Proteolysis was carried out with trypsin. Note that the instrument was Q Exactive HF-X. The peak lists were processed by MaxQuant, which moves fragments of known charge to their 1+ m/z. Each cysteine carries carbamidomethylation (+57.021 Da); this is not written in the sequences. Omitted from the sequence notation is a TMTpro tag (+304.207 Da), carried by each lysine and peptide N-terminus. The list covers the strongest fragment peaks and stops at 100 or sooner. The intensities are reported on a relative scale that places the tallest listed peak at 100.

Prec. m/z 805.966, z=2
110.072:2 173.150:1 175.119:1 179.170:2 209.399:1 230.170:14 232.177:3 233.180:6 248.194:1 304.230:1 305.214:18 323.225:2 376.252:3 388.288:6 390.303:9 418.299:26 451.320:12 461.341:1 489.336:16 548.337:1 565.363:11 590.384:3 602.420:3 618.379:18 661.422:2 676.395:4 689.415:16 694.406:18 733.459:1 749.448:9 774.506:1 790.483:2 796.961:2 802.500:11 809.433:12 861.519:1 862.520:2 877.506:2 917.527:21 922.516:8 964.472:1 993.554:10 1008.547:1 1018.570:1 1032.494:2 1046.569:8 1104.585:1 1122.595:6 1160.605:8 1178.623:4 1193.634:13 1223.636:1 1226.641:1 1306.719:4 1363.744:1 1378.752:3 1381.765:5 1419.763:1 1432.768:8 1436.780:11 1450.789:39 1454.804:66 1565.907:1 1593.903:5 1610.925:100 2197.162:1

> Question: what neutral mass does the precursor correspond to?
1609.917 Da, found by subtracting 1.00728 from the m/z and multiplying the difference by 2.

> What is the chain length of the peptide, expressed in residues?
A total of 9 residues.

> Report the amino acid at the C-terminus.
That is lysine (K).

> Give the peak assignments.
451.320 y1, 565.363 y2, 694.406 y3, 809.433 y4, 922.516 y5, 993.554 y6, 1122.595 y7, 1193.634 y8, 418.299 b1, 489.336 b2, 618.379 b3, 689.415 b4, 802.500 b5, 917.527 b6, 1046.569 b7, 1160.605 b8, 548.337 y2-NH3, 676.395 y3-H2O, 1104.585 y7-H2O, 390.303 a1, 461.341 a2, 590.384 a3, 661.422 a4, 774.506 a5, 1018.570 a7, 796.961 precursor-H2O^2, 1610.925 precursor, 305.214 tag ion

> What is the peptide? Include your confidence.
LAEALDENK (confidence 99%)

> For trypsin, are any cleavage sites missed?
No site was missed.

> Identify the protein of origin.
Mitochondrial proton/calcium exchanger protein (LOC103067614, A0A9F2NR53), residues 126 to 134.

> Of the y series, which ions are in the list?
y1, y2, y3, y4, y5, y6, y7 and y8.